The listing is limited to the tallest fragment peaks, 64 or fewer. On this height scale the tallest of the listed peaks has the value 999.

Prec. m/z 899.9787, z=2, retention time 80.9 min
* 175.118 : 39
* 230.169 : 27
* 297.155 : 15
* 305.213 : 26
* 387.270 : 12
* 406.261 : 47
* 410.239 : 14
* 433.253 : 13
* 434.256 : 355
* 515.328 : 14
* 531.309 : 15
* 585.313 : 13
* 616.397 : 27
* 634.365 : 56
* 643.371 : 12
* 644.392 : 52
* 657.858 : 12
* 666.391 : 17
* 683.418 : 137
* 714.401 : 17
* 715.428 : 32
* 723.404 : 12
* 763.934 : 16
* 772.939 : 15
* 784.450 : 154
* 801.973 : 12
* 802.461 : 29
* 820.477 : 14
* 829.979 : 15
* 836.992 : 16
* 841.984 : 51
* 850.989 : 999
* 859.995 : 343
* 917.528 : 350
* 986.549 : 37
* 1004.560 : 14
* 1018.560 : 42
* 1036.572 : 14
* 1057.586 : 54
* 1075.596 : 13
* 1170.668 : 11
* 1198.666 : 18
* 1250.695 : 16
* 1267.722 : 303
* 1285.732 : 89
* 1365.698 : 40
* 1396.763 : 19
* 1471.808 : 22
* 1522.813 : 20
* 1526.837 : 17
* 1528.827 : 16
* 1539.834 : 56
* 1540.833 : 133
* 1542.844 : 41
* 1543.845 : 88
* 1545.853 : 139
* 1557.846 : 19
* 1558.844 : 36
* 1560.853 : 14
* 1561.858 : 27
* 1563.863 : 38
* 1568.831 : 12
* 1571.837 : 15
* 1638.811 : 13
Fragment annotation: 175.118 (y1 +R), 387.270 (y3 +LV), 515.328 (y4 +Q), 683.418 (y6 +PA), 820.477 (y7 +H), 917.528 (y8 +P), 1365.698 (y12), 434.256 (b1 +[TMTpro]-E), 531.309 (b2 +P), 644.392 (b3 +L), 715.428 (b4 +A), 666.391 (y6-NH3), 986.549 (y9-H3PO4), 1057.586 (y10-H3PO4), 1170.668 (y11-H3PO4), 1267.722 (y12-H3PO4), 634.365 (y12-H3PO4²⁺), 784.450 (b5-H3PO4), 1018.560 (b7-H3PO4), 657.858 (b10-H3PO4²⁺), 714.401 (b11-H3PO4²⁺), 763.934 (b12-H3PO4²⁺), 406.261 (a1), 616.397 (a3), 850.989 (precursor-H3PO4²⁺), 297.155 (int PAQ), 410.239 (int PAQL), 305.213 (whole tag)
Top candidate: [TMTpro]-EPLAS[Phospho]PHPAQLVR, probability 0.99
Chemical formula: C71[13C]7H129N20[15N]2O24P | Calculated mass: 1797.9463 Da | Matched intensity: 67% | Backbone bonds with an ion: 10 of 12 | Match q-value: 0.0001 | Measured neutral mass: 1797.943 Da

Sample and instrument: Sample details: fraction: 1. The proteins had been digested by trypsin. Fragmentation: HCD.